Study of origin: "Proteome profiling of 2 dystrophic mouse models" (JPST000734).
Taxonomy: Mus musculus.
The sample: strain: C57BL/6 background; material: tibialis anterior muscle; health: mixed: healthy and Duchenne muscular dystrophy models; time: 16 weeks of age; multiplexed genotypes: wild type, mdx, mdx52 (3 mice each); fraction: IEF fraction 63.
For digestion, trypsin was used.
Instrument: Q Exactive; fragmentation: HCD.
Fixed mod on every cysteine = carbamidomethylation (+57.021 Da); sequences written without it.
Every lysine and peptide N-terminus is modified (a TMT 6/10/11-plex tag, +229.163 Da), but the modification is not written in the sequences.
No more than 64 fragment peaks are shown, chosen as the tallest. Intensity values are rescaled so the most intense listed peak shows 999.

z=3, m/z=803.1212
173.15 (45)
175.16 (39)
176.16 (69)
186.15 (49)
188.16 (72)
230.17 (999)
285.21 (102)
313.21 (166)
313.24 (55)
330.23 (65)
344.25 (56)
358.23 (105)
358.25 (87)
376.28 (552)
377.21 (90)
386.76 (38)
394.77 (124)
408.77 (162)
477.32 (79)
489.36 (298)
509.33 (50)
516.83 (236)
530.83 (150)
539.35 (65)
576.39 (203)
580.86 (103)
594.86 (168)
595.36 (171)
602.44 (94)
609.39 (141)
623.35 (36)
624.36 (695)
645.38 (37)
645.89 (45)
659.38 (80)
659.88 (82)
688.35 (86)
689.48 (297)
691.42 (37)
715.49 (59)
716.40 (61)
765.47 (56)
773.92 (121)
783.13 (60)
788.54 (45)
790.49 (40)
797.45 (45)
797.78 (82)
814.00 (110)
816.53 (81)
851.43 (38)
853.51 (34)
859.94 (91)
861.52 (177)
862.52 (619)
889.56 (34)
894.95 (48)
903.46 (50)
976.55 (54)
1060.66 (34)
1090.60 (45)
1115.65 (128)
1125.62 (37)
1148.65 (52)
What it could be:
  QKTPFQENDGDSLLK | firm, 99%
Mods: only the fixed ones | Formula: C98[13C]12H178N23[15N]3O33 | Mass error: +2.3 ppm | Measured neutral mass: 2406.342 Da
Ion assignments: y1 376.28; y2 489.36; y3 602.44; y4 689.48; y6 861.52; y7 976.55; y8 1090.60; b1 358.23; b2 715.49; b2++ 358.25; b3 816.53; b3++ 408.77; b5 1060.66; b5++ 530.83; b6++ 594.86; b7++ 659.38; b8++ 716.40; b9++ 773.92; b11++ 859.94; b12++ 903.46; b11-NH3++ 851.43; b12-NH3++ 894.95; a1 330.23; a3 788.54; precursor-NH3+++ 797.45; cleaved tag 230.17; b6++ isotope 595.36; b7++ isotope 659.88; precursor-NH3+++ isotope 797.78